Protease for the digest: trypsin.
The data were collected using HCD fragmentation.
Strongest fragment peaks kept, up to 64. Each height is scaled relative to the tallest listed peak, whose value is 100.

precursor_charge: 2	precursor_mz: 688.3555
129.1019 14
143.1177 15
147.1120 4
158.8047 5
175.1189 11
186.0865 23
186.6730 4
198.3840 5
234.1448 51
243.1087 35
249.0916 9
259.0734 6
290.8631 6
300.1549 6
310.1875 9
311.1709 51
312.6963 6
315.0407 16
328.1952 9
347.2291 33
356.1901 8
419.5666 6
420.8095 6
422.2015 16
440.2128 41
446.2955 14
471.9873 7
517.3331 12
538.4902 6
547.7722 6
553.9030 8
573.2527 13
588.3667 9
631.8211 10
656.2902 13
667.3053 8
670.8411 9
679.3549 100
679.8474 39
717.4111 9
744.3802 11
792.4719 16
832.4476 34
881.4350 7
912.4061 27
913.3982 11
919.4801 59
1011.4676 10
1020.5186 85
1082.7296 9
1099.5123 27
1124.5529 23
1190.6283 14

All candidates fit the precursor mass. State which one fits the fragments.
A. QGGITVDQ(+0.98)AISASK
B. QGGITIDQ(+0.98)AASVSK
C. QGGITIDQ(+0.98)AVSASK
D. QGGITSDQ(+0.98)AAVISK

Candidate D. Matches (b and y ions) = 8 for A, 8 for B, 8 for C and 14 for D.

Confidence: 0.99
Interpreted peaks: 147.1120 -> y1; 234.1448 -> y2; 347.2291 -> y3; 446.2955 -> y4; 517.3331 -> y5; 588.3667 -> y6; 717.4111 -> y7; 832.4476 -> y8; 919.4801 -> y9; 1020.5186 -> y10; 1190.6283 -> y12; 186.0865 -> b2; 243.1087 -> b3; 356.1901 -> b4; 129.1019 -> y1-18; 440.2128 -> b5-17; 912.4061 -> b10-18; 913.3982 -> b10-17; 1011.4676 -> b11-18; 1124.5529 -> b12-18; 328.1952 -> a4; 679.3549 -> prec-18^2+; 679.8474 -> prec-17^2+